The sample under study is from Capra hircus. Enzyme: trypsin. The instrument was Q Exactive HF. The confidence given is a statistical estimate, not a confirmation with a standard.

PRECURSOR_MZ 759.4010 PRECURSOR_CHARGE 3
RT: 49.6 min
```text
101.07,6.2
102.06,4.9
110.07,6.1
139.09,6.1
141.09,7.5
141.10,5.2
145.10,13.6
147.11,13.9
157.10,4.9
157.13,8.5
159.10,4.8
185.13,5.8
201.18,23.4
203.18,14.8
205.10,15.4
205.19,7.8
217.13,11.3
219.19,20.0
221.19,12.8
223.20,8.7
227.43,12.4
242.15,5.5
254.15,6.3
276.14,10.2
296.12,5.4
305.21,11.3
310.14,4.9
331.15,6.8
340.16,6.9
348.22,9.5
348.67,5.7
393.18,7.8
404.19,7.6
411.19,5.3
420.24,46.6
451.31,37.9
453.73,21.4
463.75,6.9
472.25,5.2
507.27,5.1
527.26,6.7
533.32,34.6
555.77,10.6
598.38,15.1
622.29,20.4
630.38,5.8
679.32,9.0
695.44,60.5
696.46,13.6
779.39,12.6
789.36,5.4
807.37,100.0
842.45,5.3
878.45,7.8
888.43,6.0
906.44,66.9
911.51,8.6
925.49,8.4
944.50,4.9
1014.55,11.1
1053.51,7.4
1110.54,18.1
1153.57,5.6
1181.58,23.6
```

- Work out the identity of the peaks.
  y_1 +K(itraq8) = 451.31, y_2 +F = 598.38, y_3 +P = 695.44, y_3++ = 348.22, y_5 +SE = 911.51, b_1 +(itraq8)-D = 420.24, b_2 +S = 507.27, b_3 +D = 622.29, b_4 +G = 679.32, b_5 +Q = 807.37, b_6 +V = 906.44, b_7 +F = 1053.51, b_8 +G = 1110.54, b_9 +A = 1181.58, b_5-H2O = 789.36, b_6-H2O = 888.43, a_6 = 878.45, a_9 = 1153.57, AL-CO internal = 157.13, AL internal = 185.13, FG internal = 205.10, GAL internal = 242.15, Q immonium = 101.07, E immonium = 102.06, intact tag = 305.21

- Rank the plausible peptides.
  (itraq8)-DSDGQVFGALASEPFK(itraq8), confident

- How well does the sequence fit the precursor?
  The theoretical value, m/z 759.4055, yields a relative error of -5.9 ppm.